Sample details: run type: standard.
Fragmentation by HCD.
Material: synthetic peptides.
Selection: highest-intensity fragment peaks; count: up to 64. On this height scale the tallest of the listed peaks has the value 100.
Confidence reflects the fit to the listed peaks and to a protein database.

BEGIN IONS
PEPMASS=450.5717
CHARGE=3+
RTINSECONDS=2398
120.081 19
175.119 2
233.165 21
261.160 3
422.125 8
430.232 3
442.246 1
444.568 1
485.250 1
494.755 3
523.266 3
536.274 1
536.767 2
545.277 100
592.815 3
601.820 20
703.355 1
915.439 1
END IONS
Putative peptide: FITERFAFYR 0.99
Calculated monoisotopic mass: 1348.6928 Da
Intensity explained: 93%
Bonds covered: 7 of 9
Neutral mass: 1348.693 Da
Residues whose order the peaks leave open: F6-A7, F8-Y9
Identified fragments: 175.119 is y1 | 485.250 is y3 | 703.355 is y5 | 430.232 is y6^2 | 494.755 is y7^2 | 545.277 is y8^2 | 601.820 is y9^2 | 261.160 is b2 | 536.274 is y8-H2O^2 | 536.767 is y8-NH3^2 | 592.815 is y9-H2O^2 | 233.165 is a2 | 444.568 is prec-H2O^3 | 120.081 is F immonium